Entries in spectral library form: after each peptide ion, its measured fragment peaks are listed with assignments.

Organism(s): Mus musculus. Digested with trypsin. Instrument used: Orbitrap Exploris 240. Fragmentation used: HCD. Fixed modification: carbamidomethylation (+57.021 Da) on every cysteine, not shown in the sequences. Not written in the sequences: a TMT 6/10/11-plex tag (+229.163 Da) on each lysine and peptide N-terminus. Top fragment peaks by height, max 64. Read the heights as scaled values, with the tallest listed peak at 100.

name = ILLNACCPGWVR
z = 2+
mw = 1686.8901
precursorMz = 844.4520
* 110.071   5
* 112.087   4 (R-NH3 immonium)
* 116.070   4
* 120.081   10
* 133.043   12 (C(cam) immonium)
* 136.075   13
* 155.081   4 (int PG)
* 158.092   6 (y1-NH3)
* 159.091   23 (W immonium)
* 175.119   50 (y1)
* 176.159   4
* 186.152   4
* 188.159   7
* 230.169   100 (whole tag)
* 257.160   5 (y2-NH3)
* 274.187   4 (y2)
* 313.165   5
* 315.112   5 (int CPG)
* 315.258   39 (a1)
* 341.160   11 (int PGW)
* 342.269   6
* 343.254   54 (b1)
* 377.754   4
* 415.200   7
* 428.343   7 (a2)
* 440.227   5 (int PGWV)
* 443.195   8
* 456.338   44 (b2)
* 489.269   5
* 541.426   5 (a3)
* 569.421   22 (b3)
* 597.313   18 (y5-NH3)
* 602.352   9
* 614.340   20 (y5)
* 683.464   20 (b4)
* 715.436   9
* 754.501   15 (b5)
* 757.345   4 (y6-NH3)
* 772.456   4
* 774.370   8 (y6)
* 823.521   5
* 835.936   5 (precursor-NH3^2)
* 886.537   5 (a6)
* 914.532   14 (b6)
* 932.487   4
* 934.400   10 (y7)
* 983.553   5
* 989.509   9
* 1005.437   15 (y8)
* 1046.568   9 (a7)
* 1074.562   13 (b7)
* 1102.454   5 (y9-NH3)
* 1119.480   27 (y9)
* 1228.640   8 (b9)
* 1232.565   28 (y10)
* 1345.648   42 (y11)
* 1346.651   43 (y11 isotope)
* 1458.732   12
* 1459.736   13
* 1513.745   6
* 1514.747   6
* 1529.770   21
* 1530.770   50
* 1533.779   35
END
Confidence: very high

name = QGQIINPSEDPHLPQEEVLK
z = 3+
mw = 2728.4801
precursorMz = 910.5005
* 110.071   19 (H immonium)
* 119.071   5
* 166.061   6
* 207.124   18 (int PH-CO)
* 223.155   3 (int HL-CO)
* 226.118   5 (int PQ)
* 230.170   27 (whole tag)
* 235.119   54 (int PH)
* 251.150   3 (int HL)
* 315.259   9
* 343.254   17
* 348.203   11 (int PHL)
* 355.160   3 (int PQE)
* 358.229   5 (b1)
* 376.275   23 (y1)
* 415.250   3 (b2)
* 429.161   13 (int PSED)
* 447.313   5
* 484.203   5 (int PQEE)
* 489.359   17 (y2)
* 518.350   5
* 536.315   5 (y7^2)
* 543.204   4
* 543.308   17 (b3)
* 583.272   4 (int PQEEV)
* 588.428   9 (y3)
* 628.399   7 (a4)
* 635.278   3
* 656.392   25 (b4)
* 696.355   3 (int PQEEVL)
* 707.881   6
* 709.913   7 (y10^2)
* 717.470   8 (y4)
* 739.879   4
* 741.480   3 (a5)
* 745.476   4
* 759.398   11
* 764.887   3 (b12-NH3^2)
* 769.476   29 (b5)
* 773.396   16 (b12^2)
* 815.939   3
* 846.513   9 (y5)
* 855.525   3 (a6)
* 874.521   3
* 879.004   52
* 883.519   49 (b6)
* 903.489   3
* 945.556   4
* 957.548   3 (y6-NH3)
* 974.572   5 (y6)
* 1046.605   3
* 1067.604   3 (b8)
* 1070.622   3
* 1071.624   100 (y7)
* 1184.709   11 (y8)
* 1196.647   8 (b9)
* 1294.650   5 (b10-NH3)
* 1311.673   46 (b10)
* 1414.756   18
* 1418.817   3 (y10)
* 1478.757   4
* 1598.879   3
* 1599.877   3
* 1602.883   3
END
Confidence: very high

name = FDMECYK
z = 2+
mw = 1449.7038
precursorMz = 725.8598
* 110.071   67
* 120.081   38 (F immonium)
* 136.076   28 (Y immonium)
* 173.149   7
* 176.159   7
* 188.159   6
* 225.098   7
* 230.170   100 (whole tag)
* 311.169   12
* 320.174   19
* 341.216   6
* 349.243   6 (a1)
* 350.146   6
* 350.221   10
* 362.719   10
* 367.229   16
* 367.711   8
* 376.275   52 (y1)
* 376.716   13
* 377.238   8 (b1)
* 393.233   10
* 444.250   6
* 456.261   6
* 475.344   26
* 492.265   31 (b2)
* 492.758   20
* 493.260   22
* 495.287   10
* 502.264   7
* 539.339   10 (y2)
* 540.301   6
* 552.309   7
* 557.386   8
* 562.376   47
* 603.402   8
* 621.330   6
* 623.305   7 (b3)
* 639.341   24
* 699.368   13 (y3)
* 699.434   23
* 752.347   14 (b4)
* 752.424   23
* 814.460   7
* 828.412   7 (y4)
* 884.384   6 (a5)
* 911.514   21
* 912.380   11 (b5)
* 912.522   27
* 915.488   11
* 959.453   15 (y5)
* 984.510   17
* 985.512   18
* 1002.520   13
* 1003.524   16
* 1074.479   11 (y6)
* 1088.614   6
* 1115.606   6
* 1116.607   6
* 1221.546   9
* 1263.672   6
* 1292.581   14
* 1293.581   25
* 1295.592   29
* 1296.592   30
END
Confidence: very high

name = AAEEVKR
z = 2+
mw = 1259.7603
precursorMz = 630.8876
* 112.087   4 (R-NH3 immonium)
* 122.851   3
* 122.962   3
* 155.126   4
* 156.123   6
* 157.132   3
* 158.130   5
* 173.149   6
* 175.119   32 (y1)
* 176.160   4
* 188.159   4
* 210.025   11
* 226.020   4
* 230.170   46 (whole tag)
* 273.212   10 (a1)
* 301.207   17 (b1)
* 372.244   7 (b2)
* 380.747   6 (y4^2)
* 473.291   5 (a3)
* 501.287   13 (b3)
* 515.350   4 (y2-NH3)
* 529.834   5
* 543.312   4
* 543.830   8 (b6^2)
* 544.817   7
* 551.823   4
* 552.345   6
* 552.836   40
* 553.827   5
* 586.371   3
* 600.369   4
* 600.871   48
* 602.333   5
* 609.875   18
* 613.369   4
* 613.861   4
* 621.877   14 (precursor-H2O^2)
* 622.329   4
* 622.374   100 (precursor-NH3^2)
* 701.402   3 (a5)
* 729.396   9 (b5)
* 760.488   8 (y4)
* 889.527   4 (y5)
* 929.527   5
* 931.540   4
* 932.538   5
* 943.544   4 (y6-NH3)
* 947.544   5
* 949.550   4
* 950.545   5
* 960.568   19 (y6)
* 1014.581   4
* 1031.603   19
* 1042.606   4
* 1043.609   5
* 1044.611   6
* 1046.618   6
* 1058.662   4
* 1085.618   12
* 1086.610   16
* 1088.627   23
* 1102.641   33
* 1103.641   78
* 1105.650   81
END
Confidence: high

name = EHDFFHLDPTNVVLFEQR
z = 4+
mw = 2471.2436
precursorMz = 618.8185
* 110.071   12 (H immonium)
* 120.081   26 (F immonium)
* 136.076   5
* 158.092   3 (y1-NH3)
* 159.091   11
* 175.119   14 (y1)
* 189.086   3
* 213.087   5
* 217.082   4
* 230.170   15 (whole tag)
* 233.164   4
* 256.144   6
* 261.159   5
* 284.139   4
* 303.177   3 (y2)
* 321.155   3
* 343.254   5
* 350.555   22
* 376.275   12
* 382.905   4
* 405.292   3
* 419.289   31
* 435.266   3
* 435.600   14
* 444.932   8
* 466.242   5
* 472.296   3
* 482.626   7
* 489.360   6
* 504.969   6
* 505.635   6
* 507.752   3
* 521.751   4 (b6^2)
* 524.827   10
* 525.328   100
* 529.865   5
* 553.272   27
* 573.855   8
* 579.288   5 (y4)
* 602.366   5
* 635.804   9 (b8^2)
* 636.429   4
* 644.908   4
* 652.897   16
* 666.355   15
* 666.894   19
* 692.372   9 (y5)
* 692.428   3
* 723.436   4
* 725.851   3 (b10-H2O^2)
* 742.953   4
* 751.455   4
* 756.950   10
* 766.953   3
* 791.440   3 (y6)
* 791.877   3 (b11^2)
* 813.425   21
* 831.474   6
* 848.507   5
* 905.438   4 (b5)
* 942.467   10
* 1029.499   25
* 1049.649   4
* 1142.584   4
END
Confidence: very high